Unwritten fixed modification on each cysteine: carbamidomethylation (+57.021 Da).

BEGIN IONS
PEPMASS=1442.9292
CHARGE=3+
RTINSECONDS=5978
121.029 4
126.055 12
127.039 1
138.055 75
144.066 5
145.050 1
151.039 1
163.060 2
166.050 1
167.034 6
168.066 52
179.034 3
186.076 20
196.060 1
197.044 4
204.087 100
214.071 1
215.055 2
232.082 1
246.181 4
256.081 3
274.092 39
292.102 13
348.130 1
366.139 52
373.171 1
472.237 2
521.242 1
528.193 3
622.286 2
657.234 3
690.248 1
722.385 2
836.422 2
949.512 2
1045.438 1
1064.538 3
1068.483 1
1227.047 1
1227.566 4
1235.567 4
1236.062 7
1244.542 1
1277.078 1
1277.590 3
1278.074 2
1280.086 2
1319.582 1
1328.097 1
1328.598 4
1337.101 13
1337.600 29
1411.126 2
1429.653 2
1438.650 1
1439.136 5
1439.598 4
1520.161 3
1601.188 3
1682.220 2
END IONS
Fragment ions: 246.18 = y2, 521.24 = y4, 622.29 = y5, 373.17 = b4, 472.24 = b5, 722.39 = b7, 836.42 = b8, 949.51 = b9, 1064.54 = b10, 1429.65 = b13, 138.06 = HexNAc fragment oxonium, 144.07 = HexNAc fragment oxonium, 168.07 = HexNAc-2H2O oxonium, 186.08 = HexNAc-H2O oxonium, 204.09 = HexNAc oxonium, 274.09 = NeuAc-H2O oxonium, 292.10 = NeuAc oxonium, 366.14 = HexHexNAc oxonium, 528.19 = Hex2HexNAc oxonium, 657.23 = HexHexNAcNeuAc oxonium, 1235.57 = Y0^2+, 1337.10 = Y1^2+, 1438.65 = Y2^2+, 1236.06 = Y0^2+ isotope, 1337.60 = Y1^2+ isotope
Proposed sequence: DGSIVIHNLDYSDNGTFTCDVK with an N-glycan of about 1857 Da, composition not settled
Estimated confidence: 90%
Could also be: none found
Observed mass: 4325.766 Da

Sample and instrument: Biological source: Mus musculus. Experimental condition: genotype: wild type; material: skeletal muscle; extract: integral membrane fraction (carbonate-extracted); time: adult. The protease used was trypsin.